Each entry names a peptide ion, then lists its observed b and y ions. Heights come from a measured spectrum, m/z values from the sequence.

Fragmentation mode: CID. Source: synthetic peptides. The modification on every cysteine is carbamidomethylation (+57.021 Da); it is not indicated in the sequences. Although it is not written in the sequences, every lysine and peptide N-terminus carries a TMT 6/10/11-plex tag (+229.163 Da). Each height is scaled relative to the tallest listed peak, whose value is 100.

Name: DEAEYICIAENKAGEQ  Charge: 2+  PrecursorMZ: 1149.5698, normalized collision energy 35
345.197	5 [b1]
474.240	13 [b2]
545.277	10 [b3]
674.319	33 [b4]
761.435	7 [y5]
837.383	41 [b5]
875.478	18 [y6]
947.985	25 [b12++]
950.467	37 [b6]
983.503	20 [b13++]
1004.521	14 [y7]
1012.014	11 [b14++]
1075.558	33 [y8]
1076.535	100 [b15++]
1110.497	19 [b7]
1188.642	12 [y9]
1223.582	18 [b8]
1294.619	14 [b9]
1348.673	36 [y10]
1423.661	13 [b10]
1461.757	15 [y11]
1537.704	5 [b11]
1624.820	14 [y12]
1753.863	4 [y13]
1824.900	5 [y14]
1953.943	4 [y15]

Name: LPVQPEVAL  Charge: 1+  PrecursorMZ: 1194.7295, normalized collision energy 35
343.254	10 [b1]
440.307	3 [b2]
528.303	32 [y5]
539.375	18 [b3]
656.361	5 [y6]
667.434	100 [b4]
764.487	2 [b5]
852.483	84 [y8]
893.529	45 [b6]
992.598	87 [b7]
1063.635	97 [b8]

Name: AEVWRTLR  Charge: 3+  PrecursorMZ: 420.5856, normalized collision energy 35
175.119	28 [y1]
273.180	6 [y4++]
288.203	7 [y2]
301.207	12 [b1]
366.219	7 [y5++]
389.251	35 [y3]
415.753	17 [y6++]
430.250	81 [b2]
436.253	15 [b5++]
480.275	3 [y7++]
486.777	24 [b6++]
529.318	100 [b3]
543.319	54 [b7++]
545.352	3 [y4]
715.398	14 [b4]

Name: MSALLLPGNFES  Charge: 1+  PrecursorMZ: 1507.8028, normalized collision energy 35
448.243	5 [b2]
519.280	14 [b3]
632.364	34 [b4]
650.278	7 [y6]
745.448	64 [b5]
763.362	4 [y7]
858.532	100 [b6]
955.585	1 [b7]
1012.606	2 [b8]
1126.649	5 [b9]
1273.718	8 [b10]
1402.760	18 [b11]

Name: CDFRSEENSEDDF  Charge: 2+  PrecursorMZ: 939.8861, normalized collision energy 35
390.201	2 [b1]
505.228	27 [b2]
512.740	3 [b6++]
577.261	1 [b7++]
634.282	5 [b8++]
677.798	2 [b9++]
742.320	8 [b10++]
799.833	59 [b11++]
808.397	6 [b4]
855.300	2 [y7]
857.347	100 [b12++]
895.429	3 [b5]
1024.472	2 [b6]
1153.515	2 [b7]
1227.476	2 [y10]
1374.544	26 [y11]
1489.571	1 [y12]

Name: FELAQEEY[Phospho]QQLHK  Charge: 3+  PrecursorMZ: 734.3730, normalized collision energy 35
257.171	13 [y2++]
313.713	7 [y3++]
376.276	75 [y1]
377.239	20 [b1]
377.742	4 [y4++]
441.772	3 [y5++]
506.281	21 [b2]
513.335	100 [y2]
563.286	21 [y6++]
619.365	36 [b3]
626.419	49 [y3]
627.808	26 [y7++]
690.402	42 [b4]
692.329	11 [y8++]
754.477	11 [y4]
756.358	78 [y9++]
791.877	10 [y10++]
818.461	35 [b5]
848.419	15 [y11++]
882.536	8 [y5]
912.940	3 [y12++]
913.422	27 [b12++]
947.504	35 [b6]
1076.546	36 [b7]
1125.566	5 [y6]
1319.576	14 [b8]
1447.634	6 [b9]
1575.693	5 [b10]
1688.777	7 [b11]

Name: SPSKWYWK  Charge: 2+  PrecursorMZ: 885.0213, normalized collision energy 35
317.202	10 [b1]
376.276	17 [y1]
501.287	4 [b3]
562.355	17 [y2]
604.347	6 [b6++]
634.881	2 [y5++]
678.397	2 [y6++]
697.387	14 [b7++]
725.418	15 [y3]
726.924	100 [y7++]
858.545	8 [b4]
911.498	11 [y4]
1044.624	12 [b5]
1207.688	17 [b6]
1268.756	3 [y5]
1393.767	14 [b7]
1452.840	28 [y7]